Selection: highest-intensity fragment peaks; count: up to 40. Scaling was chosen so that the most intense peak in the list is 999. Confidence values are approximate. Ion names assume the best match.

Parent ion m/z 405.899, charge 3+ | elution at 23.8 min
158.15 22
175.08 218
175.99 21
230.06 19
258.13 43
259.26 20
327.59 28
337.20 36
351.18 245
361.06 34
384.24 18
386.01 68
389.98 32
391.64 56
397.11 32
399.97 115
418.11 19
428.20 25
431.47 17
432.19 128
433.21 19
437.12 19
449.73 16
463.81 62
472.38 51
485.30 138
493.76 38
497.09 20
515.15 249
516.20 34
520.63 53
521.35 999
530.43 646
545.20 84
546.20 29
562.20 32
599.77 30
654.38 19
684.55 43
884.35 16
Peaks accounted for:
ion	m/z
y1+	175.08
y3+	418.11
y4+	515.15
y4++	258.13
y7++	428.20
b1+	361.06
b2+	432.19
b3+	545.20
b4++	351.18
b6++	463.81
b7++	521.35
b2+ 13C	433.21
y4+ 13C	516.20
b3+ 13C	546.20
Best match: (+229.16)-MAIRPQDR
Assignment confidence: 99%
Other candidates: -
PTMs: a TMT 6/10/11-plex tag on the N-terminus; Elemental formula: C48[13C]4H91N16[15N]O14S; Calculated monoisotopic mass: 1214.6757 Da; Explained intensity: 58%; Backbone bonds with an ion: 7 of 7; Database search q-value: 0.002; Protein: Receptor-type tyrosine-protein phosphatase N2 (Ptprn2, P80560); Organism: Mus musculus; Observed mass: 1214.675 Da; Residues whose order the peaks leave open: none

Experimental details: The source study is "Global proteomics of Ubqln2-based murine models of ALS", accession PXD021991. The study's record names Homo sapiens and Mus musculus. The study asks how loss or mutation of the proteasome shuttle UBQLN2, linked to familial ALS/FTD, changes the proteome of mouse neural tissue. This dataset is one TMT10-plex of hippocampus from Ubqln2 knockout and wild-type littermate male mice. It was split into 12 high-pH reversed-phase fractions, each analysed by SPS-MS3. Sample details: material: hippocampus; tmt channels: Ubqln2 knockout and wild type littermates mixed; method: TMT10-plex SPS-MS3, Orbitrap Fusion; fraction: 7. Proteins were digested with trypsin. Fragment ions were generated by CID. Fragment tolerance: 0.5 m/z.